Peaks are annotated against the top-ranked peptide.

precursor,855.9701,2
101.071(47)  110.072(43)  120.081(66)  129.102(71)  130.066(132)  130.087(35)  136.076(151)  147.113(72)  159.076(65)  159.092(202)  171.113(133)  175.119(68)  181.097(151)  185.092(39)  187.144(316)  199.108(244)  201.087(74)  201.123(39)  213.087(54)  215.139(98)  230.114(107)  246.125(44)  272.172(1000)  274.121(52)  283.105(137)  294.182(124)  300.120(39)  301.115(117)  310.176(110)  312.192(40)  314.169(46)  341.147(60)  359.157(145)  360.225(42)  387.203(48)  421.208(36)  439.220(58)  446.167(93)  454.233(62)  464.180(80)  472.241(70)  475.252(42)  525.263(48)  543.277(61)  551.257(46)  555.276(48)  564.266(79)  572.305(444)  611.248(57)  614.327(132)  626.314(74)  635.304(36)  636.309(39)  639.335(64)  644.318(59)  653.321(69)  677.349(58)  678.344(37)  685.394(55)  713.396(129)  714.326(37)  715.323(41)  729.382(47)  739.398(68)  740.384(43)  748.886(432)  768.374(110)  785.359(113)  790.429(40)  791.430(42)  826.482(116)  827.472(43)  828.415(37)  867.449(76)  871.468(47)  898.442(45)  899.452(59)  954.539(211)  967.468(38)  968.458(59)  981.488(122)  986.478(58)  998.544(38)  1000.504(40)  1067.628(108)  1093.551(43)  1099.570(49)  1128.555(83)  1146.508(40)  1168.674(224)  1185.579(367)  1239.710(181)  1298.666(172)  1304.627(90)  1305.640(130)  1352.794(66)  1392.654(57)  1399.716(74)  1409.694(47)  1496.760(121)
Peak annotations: y_2 272.17; y_10 1168.67; y_8 954.54; y_11 1239.71; b_4 359.16; y_5 614.33; y_6 713.40; y_7 826.48; y_9 1067.63; b_3 230.11; b_7-H2O 626.31; b_5 472.24; y_1 175.12; b_8-H2O 739.40; y_12 1352.79; b_2 159.08; b_5-H2O 454.23; b_6 543.28; b_4-H2O 341.15; b_6-H2O 525.26; y_3 387.20; immonium Q 101.07; int AEL 314.17
Likeliest peptide: SAAELATLQLVQVDPR, probability 99%
Calculated mass: 1709.9312 Da; Bonds covered: 13 of 15; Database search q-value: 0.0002; Protein: Constitutive coactivator of peroxisome proliferator-activated receptor gamma (FAM120B, A0A8V0Y2R9); Species: Gallus gallus; Precursor neutral mass: 1709.926 Da

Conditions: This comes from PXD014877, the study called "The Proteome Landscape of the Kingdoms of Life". Proteins were digested with trypsin. The mass spectrometer used was Q Exactive, with HCD as the fragmentation method.